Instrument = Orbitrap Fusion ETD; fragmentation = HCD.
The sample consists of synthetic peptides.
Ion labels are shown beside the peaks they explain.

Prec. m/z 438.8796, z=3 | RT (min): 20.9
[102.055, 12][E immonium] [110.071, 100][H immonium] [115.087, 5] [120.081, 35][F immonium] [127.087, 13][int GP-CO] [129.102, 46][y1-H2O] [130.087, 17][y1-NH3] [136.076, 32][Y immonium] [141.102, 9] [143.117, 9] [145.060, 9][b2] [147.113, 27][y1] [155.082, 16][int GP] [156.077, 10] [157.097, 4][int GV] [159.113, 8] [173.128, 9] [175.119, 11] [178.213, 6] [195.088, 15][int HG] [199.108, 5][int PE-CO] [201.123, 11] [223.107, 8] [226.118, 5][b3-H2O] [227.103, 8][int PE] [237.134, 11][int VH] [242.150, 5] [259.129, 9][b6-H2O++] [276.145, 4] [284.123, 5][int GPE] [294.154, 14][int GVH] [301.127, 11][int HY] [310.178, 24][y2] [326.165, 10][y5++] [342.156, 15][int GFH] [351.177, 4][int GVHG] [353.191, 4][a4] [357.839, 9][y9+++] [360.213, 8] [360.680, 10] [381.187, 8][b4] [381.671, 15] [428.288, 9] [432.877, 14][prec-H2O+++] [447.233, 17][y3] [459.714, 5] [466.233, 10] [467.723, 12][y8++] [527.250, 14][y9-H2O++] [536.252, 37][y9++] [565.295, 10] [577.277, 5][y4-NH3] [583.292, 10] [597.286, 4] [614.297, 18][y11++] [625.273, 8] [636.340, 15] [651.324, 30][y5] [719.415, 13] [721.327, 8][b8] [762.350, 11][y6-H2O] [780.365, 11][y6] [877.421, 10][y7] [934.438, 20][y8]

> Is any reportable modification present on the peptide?
Negative.

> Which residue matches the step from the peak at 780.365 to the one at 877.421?
The spacing of 97.056 matches proline (P), whose residue mass is 97.053.

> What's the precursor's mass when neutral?
Applying (m/z − 1.00728) × 3 yields 1313.617 Da.

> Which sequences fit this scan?
* SGVHGPEGFHYK	99%